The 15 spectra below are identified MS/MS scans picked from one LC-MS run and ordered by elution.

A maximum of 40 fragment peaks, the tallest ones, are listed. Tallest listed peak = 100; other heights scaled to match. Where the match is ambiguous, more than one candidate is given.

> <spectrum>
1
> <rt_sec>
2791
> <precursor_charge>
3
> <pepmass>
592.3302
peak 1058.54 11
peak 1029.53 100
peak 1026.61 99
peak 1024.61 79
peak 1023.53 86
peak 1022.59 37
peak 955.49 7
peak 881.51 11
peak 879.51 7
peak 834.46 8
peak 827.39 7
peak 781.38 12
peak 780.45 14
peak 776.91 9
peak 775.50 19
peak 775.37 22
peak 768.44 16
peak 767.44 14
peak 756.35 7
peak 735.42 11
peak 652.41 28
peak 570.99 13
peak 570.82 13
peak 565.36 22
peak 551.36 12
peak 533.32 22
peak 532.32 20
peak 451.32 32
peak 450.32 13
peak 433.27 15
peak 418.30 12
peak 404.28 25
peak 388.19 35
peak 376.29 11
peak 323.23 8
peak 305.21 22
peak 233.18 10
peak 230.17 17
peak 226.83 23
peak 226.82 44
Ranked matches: {"(tmtpro)-MSHDPQPLGGK(tmtpro)": 0.90}
Interpreted peaks: intact tag = 305.21, b4 2+ = 388.19, y1 = 451.32, y3 = 565.36, b4 = 775.37, y5 = 775.50

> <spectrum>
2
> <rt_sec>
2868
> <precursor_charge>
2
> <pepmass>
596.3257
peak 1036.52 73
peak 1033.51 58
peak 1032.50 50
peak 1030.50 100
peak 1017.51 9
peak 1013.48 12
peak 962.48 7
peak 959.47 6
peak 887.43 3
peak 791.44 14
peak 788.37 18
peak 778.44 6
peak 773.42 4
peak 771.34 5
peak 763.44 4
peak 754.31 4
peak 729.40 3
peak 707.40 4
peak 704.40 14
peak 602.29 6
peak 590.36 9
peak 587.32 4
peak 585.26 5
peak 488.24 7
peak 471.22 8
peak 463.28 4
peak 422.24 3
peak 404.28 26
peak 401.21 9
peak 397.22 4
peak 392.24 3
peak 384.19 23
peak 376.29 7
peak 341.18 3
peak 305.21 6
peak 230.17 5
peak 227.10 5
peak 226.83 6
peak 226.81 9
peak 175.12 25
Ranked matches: {"(tmtpro)-VWNSPER": 0.99}
Interpreted peaks: y1 = 175.12, intact tag = 305.21, a1 = 376.29, y3-NH3 = 384.19, y3 = 401.21, b1 = 404.28, y4-NH3 = 471.22, y4 = 488.24, y5-NH3 = 585.26, precursor-H2O 2+ = 587.32, b2 = 590.36, y5 = 602.29, b3 = 704.40, a4 = 763.44, y6-NH3 = 771.34, b4-H2O = 773.42, y6 = 788.37, b4 = 791.44

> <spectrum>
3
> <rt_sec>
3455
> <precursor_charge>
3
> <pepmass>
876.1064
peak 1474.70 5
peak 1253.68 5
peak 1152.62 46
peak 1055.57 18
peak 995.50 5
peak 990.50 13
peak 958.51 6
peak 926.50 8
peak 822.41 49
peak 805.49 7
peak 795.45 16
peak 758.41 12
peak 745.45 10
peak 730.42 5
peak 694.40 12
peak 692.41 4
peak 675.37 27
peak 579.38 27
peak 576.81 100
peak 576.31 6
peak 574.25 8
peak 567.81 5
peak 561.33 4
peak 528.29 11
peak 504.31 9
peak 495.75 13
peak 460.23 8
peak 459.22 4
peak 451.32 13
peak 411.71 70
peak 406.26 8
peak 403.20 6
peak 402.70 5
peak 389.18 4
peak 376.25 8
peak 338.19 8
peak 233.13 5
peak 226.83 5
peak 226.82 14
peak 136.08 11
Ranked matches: {"(tmtpro)-AQGNM(ox)PAYGYTPPYTDGAK(tmtpro)": 0.99}
Interpreted peaks: Imm-Y = 136.08, b1 = 376.25, int(PAYG) = 389.18, y1 = 451.32, int(YTPP) = 459.22, b2 = 504.31, y7 2+ = 528.29, b3 = 561.33, y8-H2O 2+ = 567.81, int(PPYTD) = 574.25, y8 2+ = 576.81, y3 = 579.38, b4 = 675.37, y4 = 694.40, b5-CH4SO = 758.41, y5 = 795.45, b5 = 822.41, b7-CH4SO = 926.50, y6 = 958.51, b7 = 990.50, y7 = 1055.57, y8 = 1152.62, y9 = 1253.68, b11 = 1474.70

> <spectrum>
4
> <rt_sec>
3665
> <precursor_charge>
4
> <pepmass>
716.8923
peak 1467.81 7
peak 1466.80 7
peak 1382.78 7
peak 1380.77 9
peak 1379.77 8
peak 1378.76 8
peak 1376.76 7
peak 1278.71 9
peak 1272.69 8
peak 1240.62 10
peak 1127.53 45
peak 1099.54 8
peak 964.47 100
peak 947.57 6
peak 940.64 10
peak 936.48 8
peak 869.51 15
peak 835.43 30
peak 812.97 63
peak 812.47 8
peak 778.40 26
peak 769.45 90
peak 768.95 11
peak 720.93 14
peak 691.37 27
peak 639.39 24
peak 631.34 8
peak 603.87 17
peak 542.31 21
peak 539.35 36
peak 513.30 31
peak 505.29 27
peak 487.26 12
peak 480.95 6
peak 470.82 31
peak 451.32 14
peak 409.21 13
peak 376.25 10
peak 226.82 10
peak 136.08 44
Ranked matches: {"(tmtpro)-AEWSGEYISPYAEHGK(tmtpro)K(tmtpro)": 0.99}
Interpreted peaks: Imm-Y = 136.08, b1 = 376.25, y1 = 451.32, y3 2+ = 470.82, y7 3+ = 480.95, b2 = 505.29, y8 3+ = 513.30, y4 2+ = 539.35, y9 3+ = 542.31, y5 2+ = 603.87, y6 2+ = 639.39, b3 = 691.37, y7 2+ = 720.93, y8 2+ = 769.45, b4 = 778.40, y9 2+ = 812.97, b5 = 835.43, y10 2+ = 869.51, a6 = 936.48, y3 = 940.64, b6 = 964.47, a7 = 1099.54, b7 = 1127.53, b8 = 1240.62

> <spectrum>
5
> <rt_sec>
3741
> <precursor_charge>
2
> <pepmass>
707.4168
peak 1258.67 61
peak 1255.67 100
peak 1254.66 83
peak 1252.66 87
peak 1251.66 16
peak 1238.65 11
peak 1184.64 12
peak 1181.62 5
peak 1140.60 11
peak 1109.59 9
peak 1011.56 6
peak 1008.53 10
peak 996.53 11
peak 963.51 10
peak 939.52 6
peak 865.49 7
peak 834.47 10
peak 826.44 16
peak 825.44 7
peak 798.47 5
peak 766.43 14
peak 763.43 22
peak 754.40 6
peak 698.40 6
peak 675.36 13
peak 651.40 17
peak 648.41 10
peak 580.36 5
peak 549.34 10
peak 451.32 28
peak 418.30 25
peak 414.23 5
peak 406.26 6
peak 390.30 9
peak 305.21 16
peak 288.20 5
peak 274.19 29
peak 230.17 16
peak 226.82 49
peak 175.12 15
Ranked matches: {"(tmtpro)-LMVDAEK(tmtpro)": 0.99}
Interpreted peaks: intact tag = 305.21, a1 = 390.30, b1 = 418.30, y1 = 451.32, b2 = 549.34, y2 = 580.36, b3 = 648.41, y3 = 651.40, b4 = 763.43, y4 = 766.43, b5 = 834.47, y5 = 865.49, b6 = 963.51, y6 = 996.53

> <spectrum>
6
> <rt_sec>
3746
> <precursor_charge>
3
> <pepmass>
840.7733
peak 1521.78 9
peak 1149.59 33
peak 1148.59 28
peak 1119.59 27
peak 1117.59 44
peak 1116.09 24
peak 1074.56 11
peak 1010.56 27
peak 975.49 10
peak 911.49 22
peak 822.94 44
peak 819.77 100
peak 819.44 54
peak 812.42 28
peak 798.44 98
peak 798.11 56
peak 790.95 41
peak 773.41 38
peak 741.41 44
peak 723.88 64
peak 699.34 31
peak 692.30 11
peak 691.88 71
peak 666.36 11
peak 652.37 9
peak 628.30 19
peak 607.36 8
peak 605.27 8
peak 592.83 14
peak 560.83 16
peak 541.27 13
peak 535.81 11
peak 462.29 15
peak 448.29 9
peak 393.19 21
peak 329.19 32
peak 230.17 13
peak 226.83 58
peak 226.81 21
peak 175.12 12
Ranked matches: {"(tmtpro)-K(tmtpro)GEM(ox)NFDVVIASPDAM(ox)R": 0.99}
Interpreted peaks: y1 = 175.12, y3-CH4SO = 329.19, y3 = 393.19, b3 2+ = 462.29, b4 2+ = 535.81, y5-CH4SO = 541.27, b5 2+ = 592.83, y5 = 605.27, y6-CH4SO = 628.30, b6 2+ = 666.36, y6 = 692.30, y7-CH4SO = 699.34, b7 2+ = 723.88, b8 2+ = 773.41, y8-CH4SO = 812.42, precursor-CH4SO 3+ = 819.44, precursor-CH4SO 3+ M+1 = 819.77, b9 2+ = 822.94, y9-CH4SO = 911.49, y9 = 975.49, y10-CH4SO = 1010.56, y10 = 1074.56

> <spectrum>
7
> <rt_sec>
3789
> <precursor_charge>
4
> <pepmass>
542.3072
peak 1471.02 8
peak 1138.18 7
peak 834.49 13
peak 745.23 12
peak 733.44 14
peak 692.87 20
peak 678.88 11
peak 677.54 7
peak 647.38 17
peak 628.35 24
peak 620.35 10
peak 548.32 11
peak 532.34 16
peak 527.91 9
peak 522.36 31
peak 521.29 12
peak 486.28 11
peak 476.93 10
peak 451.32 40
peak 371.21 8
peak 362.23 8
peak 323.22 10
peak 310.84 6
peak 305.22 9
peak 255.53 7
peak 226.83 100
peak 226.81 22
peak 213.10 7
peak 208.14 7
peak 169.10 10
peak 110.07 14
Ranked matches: {"(tmtpro)-SEVLTHIGNEM(ox)LAK(tmtpro)": 0.99}
Interpreted peaks: Imm-H = 110.07, intact tag = 305.22, y1 = 451.32, b6 2+ = 486.28, b2 = 521.29, y2 = 522.36, b3 = 620.35, b9 2+ = 628.35, b10 2+ = 692.87, b4 = 733.44, b5 = 834.49

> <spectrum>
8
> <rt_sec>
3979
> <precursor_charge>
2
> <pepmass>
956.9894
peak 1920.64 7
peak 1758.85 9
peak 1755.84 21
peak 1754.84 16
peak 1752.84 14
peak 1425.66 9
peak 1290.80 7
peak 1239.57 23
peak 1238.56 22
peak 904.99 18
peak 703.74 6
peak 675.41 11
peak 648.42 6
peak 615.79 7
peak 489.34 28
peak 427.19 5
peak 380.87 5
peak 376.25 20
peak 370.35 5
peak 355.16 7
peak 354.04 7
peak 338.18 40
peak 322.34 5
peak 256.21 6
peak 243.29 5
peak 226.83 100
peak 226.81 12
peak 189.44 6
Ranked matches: {"(tmtpro)-ALWPEQTATTGDYR": 0.90}
Interpreted peaks: y2 = 338.18, int(PEQ) = 355.16, b1 = 376.25, b2 = 489.34, b3 = 675.41, y11 = 1238.56, y11 M+1 = 1239.57

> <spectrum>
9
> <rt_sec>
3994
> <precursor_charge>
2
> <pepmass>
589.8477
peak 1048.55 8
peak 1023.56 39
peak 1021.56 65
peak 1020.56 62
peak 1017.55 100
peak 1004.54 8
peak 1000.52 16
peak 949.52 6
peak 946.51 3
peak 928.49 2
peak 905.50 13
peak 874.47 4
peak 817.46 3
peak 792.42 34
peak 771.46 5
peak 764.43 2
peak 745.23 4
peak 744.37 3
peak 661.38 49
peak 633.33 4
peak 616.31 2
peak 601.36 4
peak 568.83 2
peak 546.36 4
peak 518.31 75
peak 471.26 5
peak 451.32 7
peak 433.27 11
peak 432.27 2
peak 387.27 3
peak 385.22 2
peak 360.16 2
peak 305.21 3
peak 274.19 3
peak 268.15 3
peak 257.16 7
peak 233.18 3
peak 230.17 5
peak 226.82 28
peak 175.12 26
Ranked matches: {"(tmtpro)-GAIDMIVR": 0.99}
Interpreted peaks: y1 = 175.12, y2-NH3 = 257.16, y2 = 274.19, intact tag = 305.21, int(IDM) = 360.16, y3 = 387.27, b2 = 433.27, y4 = 518.31, b3 = 546.36, y5-NH3 = 616.31, y5 = 633.33, b4 = 661.38, a5 = 764.43, b5 = 792.42, y7 = 817.46, b6 = 905.50

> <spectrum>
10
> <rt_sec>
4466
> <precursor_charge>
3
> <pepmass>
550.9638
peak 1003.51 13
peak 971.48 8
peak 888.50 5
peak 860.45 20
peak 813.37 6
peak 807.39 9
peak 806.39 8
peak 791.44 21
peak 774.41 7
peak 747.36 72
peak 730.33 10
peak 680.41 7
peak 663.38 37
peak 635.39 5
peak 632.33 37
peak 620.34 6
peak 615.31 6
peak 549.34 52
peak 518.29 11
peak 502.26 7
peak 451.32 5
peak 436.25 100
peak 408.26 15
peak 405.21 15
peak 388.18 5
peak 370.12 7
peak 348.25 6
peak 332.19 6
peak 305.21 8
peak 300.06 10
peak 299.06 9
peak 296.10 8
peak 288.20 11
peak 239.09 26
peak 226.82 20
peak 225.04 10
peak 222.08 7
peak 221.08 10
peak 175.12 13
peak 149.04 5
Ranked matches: {"(tmtpro)-MLNQLDNLTER": 0.99}
Interpreted peaks: y1 = 175.12, intact tag = 305.21, y3-NH3 = 388.18, y3 = 405.21, a1 = 408.26, b1 = 436.25, y4 = 518.29, b2 = 549.34, y5-NH3 = 615.31, y5 = 632.33, a3 = 635.39, b3 = 663.38, y6-NH3 = 730.33, y6 = 747.36, b4-NH3 = 774.41, b4 = 791.44, y7 = 860.45, y8-NH3 = 971.48

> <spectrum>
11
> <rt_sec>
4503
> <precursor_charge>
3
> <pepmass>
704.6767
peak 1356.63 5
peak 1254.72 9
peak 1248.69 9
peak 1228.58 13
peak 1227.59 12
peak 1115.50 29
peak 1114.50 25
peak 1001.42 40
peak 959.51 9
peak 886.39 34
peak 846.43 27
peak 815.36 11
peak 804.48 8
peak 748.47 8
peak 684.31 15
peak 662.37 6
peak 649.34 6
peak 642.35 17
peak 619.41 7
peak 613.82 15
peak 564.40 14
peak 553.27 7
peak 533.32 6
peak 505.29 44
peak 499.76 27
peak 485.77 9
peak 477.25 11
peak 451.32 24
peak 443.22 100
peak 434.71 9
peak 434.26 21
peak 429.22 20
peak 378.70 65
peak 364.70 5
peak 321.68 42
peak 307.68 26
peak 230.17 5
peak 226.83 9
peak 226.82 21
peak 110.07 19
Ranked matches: {"(tmtpro)-EAHNELLDAMMQSYR": 0.99}
Interpreted peaks: Imm-H = 110.07, b3 2+ = 321.68, b4 2+ = 378.70, b1 = 434.26, b5-NH3 2+ = 434.71, b5 2+ = 443.22, b6 2+ = 499.76, b2 = 505.29, y4 = 553.27, b8 2+ = 613.82, b3 = 642.35, b9 2+ = 649.34, y5 = 684.31, y6 = 815.36, y7 = 886.39, y8 = 1001.42, y9 = 1114.50, y9 M+1 = 1115.50, y10 = 1227.59, y10 M+1 = 1228.58, y11 = 1356.63

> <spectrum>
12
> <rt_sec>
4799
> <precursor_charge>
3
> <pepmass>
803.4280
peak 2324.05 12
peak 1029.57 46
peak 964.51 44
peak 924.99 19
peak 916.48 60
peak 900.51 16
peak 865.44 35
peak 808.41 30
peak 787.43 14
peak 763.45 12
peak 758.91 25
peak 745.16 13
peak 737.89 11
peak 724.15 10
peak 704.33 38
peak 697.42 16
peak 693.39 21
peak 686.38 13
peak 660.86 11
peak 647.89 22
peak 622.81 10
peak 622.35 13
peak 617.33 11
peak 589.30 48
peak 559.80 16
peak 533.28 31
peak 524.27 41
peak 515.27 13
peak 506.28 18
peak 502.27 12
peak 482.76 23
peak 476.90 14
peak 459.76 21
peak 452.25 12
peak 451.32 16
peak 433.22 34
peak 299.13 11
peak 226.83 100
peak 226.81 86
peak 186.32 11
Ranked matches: {"(tmtpro)-M(ox)LGADGVTAGSVLLVDSVNNR": 0.99}
Interpreted peaks: b1 = 452.25, y4 = 502.27, y9-H2O 2+ = 506.28, y5 = 589.30, b3 = 622.35, b4 = 693.39, y6 = 704.33, b5 = 808.41, b6 = 865.44, b7-CH4SO = 900.51, y8 = 916.48, b7 = 964.51, y9 = 1029.57

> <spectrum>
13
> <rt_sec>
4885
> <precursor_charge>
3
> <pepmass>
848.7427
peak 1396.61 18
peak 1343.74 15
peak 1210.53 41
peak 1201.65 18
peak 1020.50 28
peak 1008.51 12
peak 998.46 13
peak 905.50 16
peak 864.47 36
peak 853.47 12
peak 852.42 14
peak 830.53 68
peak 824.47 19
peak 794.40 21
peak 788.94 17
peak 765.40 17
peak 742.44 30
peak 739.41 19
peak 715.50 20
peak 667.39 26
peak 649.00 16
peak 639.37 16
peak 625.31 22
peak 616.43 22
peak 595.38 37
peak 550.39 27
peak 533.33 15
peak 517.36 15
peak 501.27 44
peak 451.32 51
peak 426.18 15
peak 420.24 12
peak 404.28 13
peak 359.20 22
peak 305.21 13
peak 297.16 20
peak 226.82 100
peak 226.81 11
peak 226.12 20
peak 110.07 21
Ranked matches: {"(tmtpro)-NTGTSVHFWPDETFFDSPR": 0.90}
Interpreted peaks: Imm-H = 110.07, intact tag = 305.21, y3 = 359.20, b7 2+ = 501.27, b5 = 765.40, b6 = 864.47, y8 = 998.46, y10 = 1210.53, y11 = 1396.61
Probably co-isolated: (tmtpro)-VIVVDPESEAPQAYFGSK(tmtpro)/3 at m/z 848.80, with y1 = 451.32, b2 = 517.36, y3 = 595.38, b3 = 616.43, b4 = 715.50, y4 = 742.44, b5 = 830.53, y5 = 905.50, y8 = 1201.65, b10 = 1343.74

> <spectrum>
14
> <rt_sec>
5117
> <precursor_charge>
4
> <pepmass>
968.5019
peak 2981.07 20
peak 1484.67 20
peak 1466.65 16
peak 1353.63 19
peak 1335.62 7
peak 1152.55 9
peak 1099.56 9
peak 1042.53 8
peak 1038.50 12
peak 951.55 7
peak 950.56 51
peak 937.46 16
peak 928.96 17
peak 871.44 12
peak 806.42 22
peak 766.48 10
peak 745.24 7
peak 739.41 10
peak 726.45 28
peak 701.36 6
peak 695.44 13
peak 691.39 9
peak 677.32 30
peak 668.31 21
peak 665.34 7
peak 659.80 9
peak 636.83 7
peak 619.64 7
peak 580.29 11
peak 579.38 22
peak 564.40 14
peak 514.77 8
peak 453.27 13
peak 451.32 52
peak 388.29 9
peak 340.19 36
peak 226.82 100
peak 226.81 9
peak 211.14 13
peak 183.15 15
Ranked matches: {"(tmtpro)-EAEGSHIMLGAQNVDLNLSGAFTGETSAAMLK(tmtpro)": 0.90}
Interpreted peaks: y1 = 451.32, b7 2+ = 514.77, y2 = 564.40, b8 2+ = 580.29, b9 2+ = 636.83, b10 2+ = 665.34, y3 = 695.44, y4 = 766.48, b14 2+ = 871.44, b15 2+ = 928.96, b17 2+ = 1042.53

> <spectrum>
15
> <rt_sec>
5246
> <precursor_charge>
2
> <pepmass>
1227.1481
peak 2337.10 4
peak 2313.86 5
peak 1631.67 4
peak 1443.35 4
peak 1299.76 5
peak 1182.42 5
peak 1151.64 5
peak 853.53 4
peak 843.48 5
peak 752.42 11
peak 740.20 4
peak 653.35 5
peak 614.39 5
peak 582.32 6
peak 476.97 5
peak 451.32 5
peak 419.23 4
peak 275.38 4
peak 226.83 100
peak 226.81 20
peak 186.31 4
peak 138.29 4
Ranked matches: {"(tmtpro)-YNAVIDQMLEEGTAYK(tmtpro)": 0.90}
Interpreted peaks: y1 = 451.32, b2 = 582.32, y2 = 614.39, b3 = 653.35, b4 = 752.42, y5 = 843.48

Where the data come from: Protein digestion was performed with trypsin. What were the spectra measured on? Orbitrap Fusion Lumos.